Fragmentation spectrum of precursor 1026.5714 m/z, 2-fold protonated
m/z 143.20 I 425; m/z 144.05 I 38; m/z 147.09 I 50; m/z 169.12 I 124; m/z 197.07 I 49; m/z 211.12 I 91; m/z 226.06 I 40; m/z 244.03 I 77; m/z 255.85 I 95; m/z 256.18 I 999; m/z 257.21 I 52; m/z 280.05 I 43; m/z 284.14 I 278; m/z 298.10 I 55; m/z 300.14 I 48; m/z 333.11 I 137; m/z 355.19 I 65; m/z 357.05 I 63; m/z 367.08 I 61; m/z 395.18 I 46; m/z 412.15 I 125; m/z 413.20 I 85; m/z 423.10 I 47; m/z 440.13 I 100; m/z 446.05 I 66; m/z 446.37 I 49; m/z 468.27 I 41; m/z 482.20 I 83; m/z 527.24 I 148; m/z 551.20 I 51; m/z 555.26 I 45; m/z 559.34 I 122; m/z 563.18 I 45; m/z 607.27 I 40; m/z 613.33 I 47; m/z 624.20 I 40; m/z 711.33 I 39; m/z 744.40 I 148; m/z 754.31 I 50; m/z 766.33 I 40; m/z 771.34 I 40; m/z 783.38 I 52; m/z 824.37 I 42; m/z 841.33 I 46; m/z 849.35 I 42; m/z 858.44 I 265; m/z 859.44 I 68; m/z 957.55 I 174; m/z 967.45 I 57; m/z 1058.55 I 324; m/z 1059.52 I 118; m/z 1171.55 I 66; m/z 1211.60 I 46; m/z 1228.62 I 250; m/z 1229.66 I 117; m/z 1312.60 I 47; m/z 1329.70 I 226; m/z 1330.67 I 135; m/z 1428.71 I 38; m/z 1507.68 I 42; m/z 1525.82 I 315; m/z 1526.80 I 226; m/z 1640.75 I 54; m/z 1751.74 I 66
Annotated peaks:
* 143.20 = a1
* 147.09 = y1
* 256.18 = a2
* 284.14 = b2
* 333.11 = y3
* 395.18 = b3-NH3
* 412.15 = b3
* 446.37 = y4
* 527.24 = b4
* 559.34 = y5
* 607.27 = b5-NH3
* 624.20 = b5
* 744.40 = y7
* 824.37 = b7
* 841.33 = y8-NH3
* 858.44 = y8
* 859.44 = y8 13C
* 957.55 = y9
* 1058.55 = y10
* 1059.52 = y10 13C
* 1171.55 = y11
* 1211.60 = y12-NH3
* 1228.62 = y12
* 1229.66 = y12 13C
* 1312.60 = y13-NH3
* 1329.70 = y13
* 1330.67 = y13 13C
* 1428.71 = y14
* 1525.82 = y15
* 1526.80 = y15 13C
* 1640.75 = y16
Proposed peptides: {"(cam)-LIQDPVTGLTVNGQIIGEK": 0.65}

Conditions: Protein digestion was performed with trypsin. Method used for fragmentation: HCD. MS2 resolution: low (0.5 m/z tolerance).